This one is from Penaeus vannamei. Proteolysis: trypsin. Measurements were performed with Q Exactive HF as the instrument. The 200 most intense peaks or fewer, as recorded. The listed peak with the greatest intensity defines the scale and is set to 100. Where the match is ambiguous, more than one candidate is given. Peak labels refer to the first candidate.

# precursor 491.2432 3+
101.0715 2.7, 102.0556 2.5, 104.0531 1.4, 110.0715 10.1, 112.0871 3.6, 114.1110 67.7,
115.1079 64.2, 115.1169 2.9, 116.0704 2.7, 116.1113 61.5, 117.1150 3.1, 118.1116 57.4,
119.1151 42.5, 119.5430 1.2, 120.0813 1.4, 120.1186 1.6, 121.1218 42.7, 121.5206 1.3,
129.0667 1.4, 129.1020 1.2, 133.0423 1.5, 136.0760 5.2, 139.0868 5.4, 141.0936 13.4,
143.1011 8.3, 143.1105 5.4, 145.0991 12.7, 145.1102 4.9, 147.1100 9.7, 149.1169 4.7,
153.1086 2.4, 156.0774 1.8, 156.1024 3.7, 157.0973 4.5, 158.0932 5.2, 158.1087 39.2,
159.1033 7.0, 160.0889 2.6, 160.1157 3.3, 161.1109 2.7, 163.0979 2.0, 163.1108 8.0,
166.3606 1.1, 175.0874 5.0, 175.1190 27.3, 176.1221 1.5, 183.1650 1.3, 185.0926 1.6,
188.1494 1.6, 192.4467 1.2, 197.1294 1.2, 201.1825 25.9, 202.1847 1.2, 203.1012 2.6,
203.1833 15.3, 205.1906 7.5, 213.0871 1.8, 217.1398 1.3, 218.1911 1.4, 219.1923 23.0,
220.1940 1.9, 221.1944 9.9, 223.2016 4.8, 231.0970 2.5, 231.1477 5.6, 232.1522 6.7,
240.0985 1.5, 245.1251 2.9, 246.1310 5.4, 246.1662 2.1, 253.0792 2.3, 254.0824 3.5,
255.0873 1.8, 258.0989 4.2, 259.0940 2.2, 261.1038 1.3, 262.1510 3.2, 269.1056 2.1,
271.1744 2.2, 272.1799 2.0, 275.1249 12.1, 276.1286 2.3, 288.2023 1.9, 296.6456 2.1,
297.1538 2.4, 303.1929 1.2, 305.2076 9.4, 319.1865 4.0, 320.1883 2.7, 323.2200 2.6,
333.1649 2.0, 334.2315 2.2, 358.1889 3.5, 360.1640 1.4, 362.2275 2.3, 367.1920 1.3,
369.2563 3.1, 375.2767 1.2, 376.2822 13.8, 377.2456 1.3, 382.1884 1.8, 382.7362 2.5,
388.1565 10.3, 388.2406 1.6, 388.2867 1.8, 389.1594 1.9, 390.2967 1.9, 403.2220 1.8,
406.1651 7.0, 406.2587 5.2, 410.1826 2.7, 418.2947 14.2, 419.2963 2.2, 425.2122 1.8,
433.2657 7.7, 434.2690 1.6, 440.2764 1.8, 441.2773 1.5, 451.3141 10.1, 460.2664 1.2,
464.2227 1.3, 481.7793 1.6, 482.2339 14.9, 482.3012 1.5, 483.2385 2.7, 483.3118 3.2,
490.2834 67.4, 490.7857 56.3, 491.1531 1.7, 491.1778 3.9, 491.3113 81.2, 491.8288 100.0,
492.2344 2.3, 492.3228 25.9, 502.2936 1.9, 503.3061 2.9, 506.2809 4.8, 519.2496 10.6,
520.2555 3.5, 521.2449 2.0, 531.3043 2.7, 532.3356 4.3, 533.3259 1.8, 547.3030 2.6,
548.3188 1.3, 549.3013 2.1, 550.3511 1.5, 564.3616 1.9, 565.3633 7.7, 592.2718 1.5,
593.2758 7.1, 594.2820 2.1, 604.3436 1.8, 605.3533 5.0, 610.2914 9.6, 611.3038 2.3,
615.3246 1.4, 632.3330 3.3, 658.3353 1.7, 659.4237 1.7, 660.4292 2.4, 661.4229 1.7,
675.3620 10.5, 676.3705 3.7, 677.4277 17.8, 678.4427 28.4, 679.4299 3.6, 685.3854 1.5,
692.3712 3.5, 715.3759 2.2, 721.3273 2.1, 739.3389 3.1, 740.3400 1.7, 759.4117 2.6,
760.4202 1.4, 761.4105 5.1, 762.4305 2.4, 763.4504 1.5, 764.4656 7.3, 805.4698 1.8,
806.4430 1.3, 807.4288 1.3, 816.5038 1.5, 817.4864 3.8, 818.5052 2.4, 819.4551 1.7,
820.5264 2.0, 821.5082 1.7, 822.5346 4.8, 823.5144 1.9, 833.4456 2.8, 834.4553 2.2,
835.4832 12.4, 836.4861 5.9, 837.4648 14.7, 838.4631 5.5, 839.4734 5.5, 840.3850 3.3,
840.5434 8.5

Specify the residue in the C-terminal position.
Arginine, symbol R.

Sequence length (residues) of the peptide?
The peptide has 12 residues.

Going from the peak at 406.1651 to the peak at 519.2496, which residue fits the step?
The interval measures 113.0845 and matches leucine or isoleucine (L/I), residue mass 113.0841.

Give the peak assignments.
{"101.0715": "imm. Q", "102.0556": "imm. E", "104.0531": "imm. M", "110.0715": "imm. H", "112.0871": "imm. R-17", "114.1110": "reporter ion", "115.1079": "reporter ion", "115.1169": "reporter ion", "116.1113": "reporter ion", "117.1150": "reporter ion", "118.1116": "reporter ion", "119.1151": "reporter ion", "120.1186": "reporter ion", "121.1218": "reporter ion", "136.0760": "imm. Y", "158.0932": "y1-17", "175.1190": "y1", "176.1221": "y1 isotope", "245.1251": "y2-17", "262.1510": "y2", "275.1249": "b2", "276.1286": "b2 isotope", "296.6456": "y5-18(2+)", "358.1889": "b6-18(2+)", "367.1920": "b6(2+)", "382.1884": "internal-HMI", "388.1565": "b3-18", "389.1594": "b3-18 isotope", "406.1651": "b3", "425.2122": "y3", "464.2227": "y4-18", "482.2339": "y4", "483.2385": "y4 isotope", "519.2496": "b4", "520.2555": "b4 isotope", "610.2914": "y5", "632.3330": "b5", "715.3759": "b6-18", "721.3273": "y6-18", "739.3389": "y6", "740.3400": "y6 isotope", "840.3850": "y7"}

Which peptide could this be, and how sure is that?
HHMILTEQGYSR (confident, 99%)